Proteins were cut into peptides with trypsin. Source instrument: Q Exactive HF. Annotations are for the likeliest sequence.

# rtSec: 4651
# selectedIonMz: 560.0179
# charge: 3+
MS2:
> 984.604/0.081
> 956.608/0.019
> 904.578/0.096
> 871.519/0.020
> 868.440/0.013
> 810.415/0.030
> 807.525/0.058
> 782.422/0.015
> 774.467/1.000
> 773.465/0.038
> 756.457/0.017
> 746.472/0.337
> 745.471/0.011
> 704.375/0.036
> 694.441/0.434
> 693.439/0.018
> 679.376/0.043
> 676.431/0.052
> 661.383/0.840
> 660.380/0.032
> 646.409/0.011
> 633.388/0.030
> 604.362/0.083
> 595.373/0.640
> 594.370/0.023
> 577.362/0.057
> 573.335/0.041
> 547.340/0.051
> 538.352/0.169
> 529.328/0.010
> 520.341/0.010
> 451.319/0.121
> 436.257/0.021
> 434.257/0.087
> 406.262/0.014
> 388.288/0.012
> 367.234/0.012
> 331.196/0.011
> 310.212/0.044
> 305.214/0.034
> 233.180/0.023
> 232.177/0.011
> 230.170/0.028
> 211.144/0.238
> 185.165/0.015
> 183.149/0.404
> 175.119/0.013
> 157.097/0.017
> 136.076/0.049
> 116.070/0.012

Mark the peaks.
157.097,internal VG
183.149,internal IP-CO
211.144,internal IP
305.214,tag ion
310.212,internal PIV
367.234,internal PIVG
406.262,a_1
434.257,b_1
451.319,y_1
520.341,y_2-H2O
529.328,b_2-H2O
538.352,y_2
547.340,b_2
577.362,y_3-H2O
595.373,y_3
604.362,b_3
633.388,a_4
661.383,b_4
676.431,y_4-H2O
694.441,y_4
746.472,a_5
756.457,b_5-H2O
774.467,b_5
807.525,y_5
871.519,b_6
904.578,y_6
956.608,a_7
984.604,b_7

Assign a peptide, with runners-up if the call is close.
{"[+304.2071]-ELGGIPIVGSK[+304.2071]": "very high"}
Probable co-eluting peptide: [+304.2071]-MVSGMYMGELVR, charge 3, m/z 559.62; its peaks: y_1 175.119, y_5 573.335, b_4 679.376, y_6 704.375, b_5 810.415